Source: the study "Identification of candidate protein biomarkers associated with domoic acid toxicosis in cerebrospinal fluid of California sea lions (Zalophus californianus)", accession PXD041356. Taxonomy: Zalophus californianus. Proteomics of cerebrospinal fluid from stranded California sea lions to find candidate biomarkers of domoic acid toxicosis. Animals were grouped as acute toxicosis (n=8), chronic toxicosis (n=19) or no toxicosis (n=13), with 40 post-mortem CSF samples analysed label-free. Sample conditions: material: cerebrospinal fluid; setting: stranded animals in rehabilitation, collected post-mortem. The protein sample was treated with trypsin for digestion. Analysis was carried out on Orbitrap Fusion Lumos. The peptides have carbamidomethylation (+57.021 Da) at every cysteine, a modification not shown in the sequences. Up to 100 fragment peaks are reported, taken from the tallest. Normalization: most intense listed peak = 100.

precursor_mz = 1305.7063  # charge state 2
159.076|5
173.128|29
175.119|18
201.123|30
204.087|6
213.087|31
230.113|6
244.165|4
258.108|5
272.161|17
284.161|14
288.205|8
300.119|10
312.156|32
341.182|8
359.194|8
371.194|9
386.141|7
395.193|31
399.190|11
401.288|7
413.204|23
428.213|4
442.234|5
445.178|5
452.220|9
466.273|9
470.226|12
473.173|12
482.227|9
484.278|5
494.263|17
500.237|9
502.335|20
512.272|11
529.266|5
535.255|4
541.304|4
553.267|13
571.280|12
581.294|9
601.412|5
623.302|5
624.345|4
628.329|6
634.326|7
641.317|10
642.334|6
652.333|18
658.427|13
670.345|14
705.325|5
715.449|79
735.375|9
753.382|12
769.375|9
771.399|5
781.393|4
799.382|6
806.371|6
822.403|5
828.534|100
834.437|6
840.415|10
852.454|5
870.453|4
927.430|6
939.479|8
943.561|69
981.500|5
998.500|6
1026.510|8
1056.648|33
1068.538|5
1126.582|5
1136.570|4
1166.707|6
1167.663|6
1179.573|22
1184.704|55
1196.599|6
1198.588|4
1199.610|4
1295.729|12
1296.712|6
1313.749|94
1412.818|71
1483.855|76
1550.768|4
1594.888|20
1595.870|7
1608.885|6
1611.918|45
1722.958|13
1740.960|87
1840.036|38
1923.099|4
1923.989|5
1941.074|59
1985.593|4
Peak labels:
175.12	y1
288.21	y2
401.29	y3
502.34	y4
601.41	y5
658.43	y6
715.45	y7
828.53	y8
943.56	y9
1056.65	y10
1184.70	y11
1313.75	y12
1412.82	y13
1483.86	y14
1611.92	y15
1740.96	y16
1840.04	y17
1941.07	y18
201.12	b2
272.16	b3
359.19	b4
571.28	b6
670.35	b7
771.40	b8
870.45	b9
1198.59	b12
1166.71	y11-H2O
1295.73	y12-H2O
1594.89	y15-NH3
1722.96	y16-H2O
341.18	b4-H2O
553.27	b6-H2O
652.33	b7-H2O
753.38	b8-H2O
852.45	b9-H2O
981.50	b10-H2O
173.13	a2
244.17	a3
1296.71	parent-H2O²⁺
159.08	internal-AS
213.09	internal-PD
230.11	internal-EQ-CO
258.11	internal-EQ
300.12	internal-SPD
312.16	internal-PDV
371.19	internal-EQI
399.19	internal-SPDV
413.20	internal-PDVT
428.21	internal-VEQA
512.27	internal-PDVTV
641.32	internal-PDVTVE
Sequence: TVASPDVTVEQAVEQIDIGGVTLLR
Match probability: 99%
Elemental formula: C113H192N30O40 | Calculated monoisotopic mass: 2609.3912 Da | Cleavages seen: 22 of 24 | Source protein: Bifunctional purine biosynthesis protein ATIC (ATIC, A0A6J2CSP2) | Residues: 109-133 | Observed mass: 2609.398 Da